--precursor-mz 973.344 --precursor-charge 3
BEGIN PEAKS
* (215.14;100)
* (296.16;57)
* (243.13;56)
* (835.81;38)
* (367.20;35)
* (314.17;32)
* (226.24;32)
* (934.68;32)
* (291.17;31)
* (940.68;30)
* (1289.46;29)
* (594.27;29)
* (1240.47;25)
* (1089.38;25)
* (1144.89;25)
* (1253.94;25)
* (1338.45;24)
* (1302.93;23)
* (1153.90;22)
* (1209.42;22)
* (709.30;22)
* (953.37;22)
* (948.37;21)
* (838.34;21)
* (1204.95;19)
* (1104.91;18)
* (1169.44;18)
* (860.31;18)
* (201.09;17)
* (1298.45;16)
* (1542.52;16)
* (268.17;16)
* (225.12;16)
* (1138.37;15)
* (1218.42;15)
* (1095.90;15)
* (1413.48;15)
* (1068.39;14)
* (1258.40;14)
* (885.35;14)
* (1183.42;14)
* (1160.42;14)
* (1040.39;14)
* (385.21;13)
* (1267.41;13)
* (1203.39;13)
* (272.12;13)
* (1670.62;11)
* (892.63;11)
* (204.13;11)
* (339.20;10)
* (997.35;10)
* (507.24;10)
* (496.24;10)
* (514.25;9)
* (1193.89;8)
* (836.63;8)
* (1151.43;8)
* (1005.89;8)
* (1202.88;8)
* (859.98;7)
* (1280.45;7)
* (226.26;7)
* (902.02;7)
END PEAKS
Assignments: 201.09 internal AE; 204.13 y2; 215.14 a2; 225.12 b2-H2O; 243.13 b2; 272.12 internal AAE; 291.17 y3; 296.16 b3-H2O; 314.17 b3; 367.20 b4-H2O; 385.21 b4; 496.24 b5-H2O; 507.24 y5; 514.25 b5; 594.27 y6; 709.30 y7; 835.81 y15++; 838.34 y8; 885.35 y16++; 892.63 y24+++; 940.68 p-H3PO4+++; 948.37 y18-H3PO4++; 953.37 y9; 997.35 y18++; 1005.89 y19-H3PO4++; 1068.39 y10; 1089.38 y20-H3PO4++; 1138.37 y20++; 1153.90 y21-H3PO4++; 1183.42 y11; 1193.89 y21-H2O++; 1202.88 y21++; 1203.39 y21++ iso1; 1218.42 y22-H3PO4++; 1253.94 y23-H3PO4++; 1258.40 y22-H2O++; 1267.41 y22++; 1280.45 y12-H2O; 1289.46 y24-H3PO4++; 1298.45 y12; 1302.93 y23++; 1338.45 y24++; 1413.48 y13; 1542.52 y14; 1670.62 y15
Candidate peptides:
#1 ELAAEES[Phospho]DGS[Phospho]VKEDDDDDEDSSESGK, secure
Modified residues: phosphorylation on S7 and phosphorylation on S10
Calculated monoisotopic mass: 2917.0071 Da
Share of listed intensity explained: 75%
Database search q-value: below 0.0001
Order not shown by the fragments: E1-L2, S7-D8, G9-S10, S22-E23, G25-K26

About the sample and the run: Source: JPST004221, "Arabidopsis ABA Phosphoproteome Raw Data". Sample organism: Arabidopsis thaliana. Experimental condition: strain: Col-0; genotype: wild type; material: root; treatment: abscisic acid (ABA); dose: 50 µM; time: 0 min; extract: phosphopeptide enrichment (HAMMOC). Protease used: trypsin. MS2 spectra: HCD, acquired on Q Exactive.